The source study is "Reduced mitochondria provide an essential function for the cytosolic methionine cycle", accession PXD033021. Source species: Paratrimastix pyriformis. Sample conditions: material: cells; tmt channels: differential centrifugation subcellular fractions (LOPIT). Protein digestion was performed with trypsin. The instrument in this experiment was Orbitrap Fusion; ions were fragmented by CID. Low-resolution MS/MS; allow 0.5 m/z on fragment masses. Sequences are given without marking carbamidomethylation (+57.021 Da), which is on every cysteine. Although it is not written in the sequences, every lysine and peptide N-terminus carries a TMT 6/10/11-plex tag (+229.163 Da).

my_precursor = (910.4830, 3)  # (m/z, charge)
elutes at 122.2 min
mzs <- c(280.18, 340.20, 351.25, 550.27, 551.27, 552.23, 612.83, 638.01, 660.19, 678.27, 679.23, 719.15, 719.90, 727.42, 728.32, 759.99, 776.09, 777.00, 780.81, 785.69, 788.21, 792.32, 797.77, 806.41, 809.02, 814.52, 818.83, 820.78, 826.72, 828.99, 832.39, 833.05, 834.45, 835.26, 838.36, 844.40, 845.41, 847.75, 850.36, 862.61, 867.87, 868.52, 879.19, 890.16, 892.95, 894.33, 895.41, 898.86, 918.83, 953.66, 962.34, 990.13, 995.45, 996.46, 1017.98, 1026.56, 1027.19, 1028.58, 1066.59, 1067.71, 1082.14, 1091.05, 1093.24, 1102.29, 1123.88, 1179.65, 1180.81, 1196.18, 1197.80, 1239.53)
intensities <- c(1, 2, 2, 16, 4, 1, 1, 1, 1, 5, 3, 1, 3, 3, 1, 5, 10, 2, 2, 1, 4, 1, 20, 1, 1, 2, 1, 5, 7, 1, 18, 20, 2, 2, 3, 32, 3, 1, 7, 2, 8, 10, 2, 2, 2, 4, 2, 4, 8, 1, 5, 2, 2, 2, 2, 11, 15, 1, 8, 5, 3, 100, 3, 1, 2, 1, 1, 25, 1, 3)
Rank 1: VTGEGEDKYLIATSEQPISAY
How sure: 99%
Not ruled out: n/a
Elemental formula: C116[13C]8H195N25[15N]2O41
Theoretical neutral mass: 2728.4213 Da
Matched intensity: 45%
Protein match: serine--tRNA ligase (PAPYR_8621, A0ABQ8UAB9)
Taxon: Paratrimastix pyriformis
Termini: one end was not made by the enzyme
Peak identities: 340.20 y3, 550.27 y5, 551.27 y5 isotope, 678.27 y6, 776.09 b10(2+), 832.39 b11(2+), 867.87 b12(2+), 894.33 y8, 895.41 y8 isotope, 995.45 y9, 1026.56 b15(2+), 1066.59 y10, 1067.71 y10 isotope, 1091.05 b16(2+)